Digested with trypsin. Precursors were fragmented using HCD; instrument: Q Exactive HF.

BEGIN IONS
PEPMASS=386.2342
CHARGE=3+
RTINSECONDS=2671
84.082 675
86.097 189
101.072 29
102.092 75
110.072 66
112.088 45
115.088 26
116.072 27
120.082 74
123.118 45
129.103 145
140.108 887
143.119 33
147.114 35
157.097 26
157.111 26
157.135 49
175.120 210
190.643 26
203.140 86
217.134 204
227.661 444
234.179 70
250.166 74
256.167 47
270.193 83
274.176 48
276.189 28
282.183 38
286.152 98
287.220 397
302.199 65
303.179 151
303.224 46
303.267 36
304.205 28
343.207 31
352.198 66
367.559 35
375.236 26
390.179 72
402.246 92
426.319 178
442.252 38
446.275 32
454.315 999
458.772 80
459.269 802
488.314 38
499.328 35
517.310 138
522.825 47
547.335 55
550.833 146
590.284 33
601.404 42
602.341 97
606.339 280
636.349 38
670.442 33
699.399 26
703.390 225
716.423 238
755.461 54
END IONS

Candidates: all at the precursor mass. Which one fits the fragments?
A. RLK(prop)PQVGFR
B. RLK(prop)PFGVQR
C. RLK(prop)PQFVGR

Which one? B, RLK(prop)PFGVQR. Matched b and y ions per candidate: 8 for A, 12 for B and 8 for C.

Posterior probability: 90%
Marked peaks: immonium L/I 86.10 | immonium Q 101.07 | immonium R-NH3 112.09 | immonium F 120.08 | int. GV-CO 129.10 | int. GV 157.10 | y1-H2O 157.11 | y1 175.12 | b3++ 227.66 | b2 270.19 | b4++ 276.19 | int. K(prop)P 282.18 | y2-NH3 286.15 | y2 303.18 | y6++ 352.20 | y3 402.25 | a3 426.32 | b3 454.32 | y4 459.27 | y5 606.34 | y6 703.39 | b6 755.46